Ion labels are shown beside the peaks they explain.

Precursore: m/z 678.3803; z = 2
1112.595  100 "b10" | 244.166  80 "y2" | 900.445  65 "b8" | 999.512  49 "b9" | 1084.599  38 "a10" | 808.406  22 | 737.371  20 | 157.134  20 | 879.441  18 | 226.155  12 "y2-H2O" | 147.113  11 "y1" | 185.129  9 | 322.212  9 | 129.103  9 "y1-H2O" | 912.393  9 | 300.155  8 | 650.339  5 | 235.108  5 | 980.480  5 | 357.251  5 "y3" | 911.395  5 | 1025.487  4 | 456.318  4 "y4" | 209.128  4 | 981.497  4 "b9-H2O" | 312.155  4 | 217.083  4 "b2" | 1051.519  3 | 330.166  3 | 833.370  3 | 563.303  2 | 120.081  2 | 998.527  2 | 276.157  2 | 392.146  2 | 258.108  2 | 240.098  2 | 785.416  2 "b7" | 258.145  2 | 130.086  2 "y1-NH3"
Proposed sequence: DTVRLEADVLPK 0.99
Chemical formula: C59H102N16O20; Calculated monoisotopic mass: 1354.7456 Da; Precursor mass error: +0.3 ppm; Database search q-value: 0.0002; Species: Trichoplusia ni; Order taken from the database: D1-T2, V3-A7

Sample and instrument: The study's record names Spodoptera frugiperda and Trichoplusia ni. Recorded for this sample: strain: High Five; material: cells; extract: tryptic peptides, high pH reversed-phase prefractionated; method: MaxQuant Andromeda peak list, HCD FTMS. Digestion of the proteins employed trypsin. The peak lists were processed by MaxQuant, which moves fragments of known charge to their 1+ m/z.